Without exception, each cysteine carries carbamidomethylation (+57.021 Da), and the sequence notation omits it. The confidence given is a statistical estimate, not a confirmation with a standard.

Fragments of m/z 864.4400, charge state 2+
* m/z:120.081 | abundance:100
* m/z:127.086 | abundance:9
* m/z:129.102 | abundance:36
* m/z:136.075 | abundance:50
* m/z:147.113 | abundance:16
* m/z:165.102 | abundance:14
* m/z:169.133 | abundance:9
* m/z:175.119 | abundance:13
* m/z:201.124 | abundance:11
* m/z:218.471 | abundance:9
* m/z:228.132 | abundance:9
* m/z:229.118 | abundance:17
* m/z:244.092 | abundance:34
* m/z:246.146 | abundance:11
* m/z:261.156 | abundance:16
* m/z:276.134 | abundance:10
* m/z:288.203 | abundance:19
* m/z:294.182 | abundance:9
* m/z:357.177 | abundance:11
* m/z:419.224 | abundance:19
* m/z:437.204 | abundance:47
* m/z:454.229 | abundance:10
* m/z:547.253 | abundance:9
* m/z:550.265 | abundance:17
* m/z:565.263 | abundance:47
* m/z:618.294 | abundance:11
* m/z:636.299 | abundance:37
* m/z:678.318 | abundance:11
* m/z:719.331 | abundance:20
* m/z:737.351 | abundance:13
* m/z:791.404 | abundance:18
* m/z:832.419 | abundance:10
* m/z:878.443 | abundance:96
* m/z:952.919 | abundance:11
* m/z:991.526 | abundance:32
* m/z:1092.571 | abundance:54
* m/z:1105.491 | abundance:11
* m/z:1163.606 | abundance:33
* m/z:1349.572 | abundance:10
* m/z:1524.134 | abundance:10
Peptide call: [-17.0265]-QPLDQATISLQMGTNK [strong]
Modifications: cyclisation to pyroglutamate on the N-terminus; Error: +5.5 ppm; Matched intensity: 68%; Protein: Calponin-1 (CNN1, P51911); Species: Homo sapiens; Measured neutral mass: 1726.865 Da; Residues the ladder does not order: Q1-D4, G13-T14
Fragment ions:
878.443: y8
1092.571: y10
437.204: b4
565.263: b5
636.299: b6
129.102: y1-H2O
244.092: int(DQ)
1163.606: y11
991.526: y9
719.331: b7-H2O
419.224: y4
791.404: y7
229.118: int(LD)
550.265: y5
147.113: y1
261.156: y2
737.351: b7
357.177: int(LDQ)
678.318: y6
201.124: int(IS)
618.294: b6-H2O
454.229: int(PLDQ)
832.419: b8-H2O
294.182: a3
547.253: b5-H2O

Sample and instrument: The sample analysed here came from Homo sapiens. Sequential extraction of vein tissue: 0.5 M NaCl, 0.08% SDS, 4 M guanidine hydrochloride; in-solution tryptic digest; nanoLC-MS/MS on Q Exactive Plus, data-dependent acquisition. Frag. method: HCD.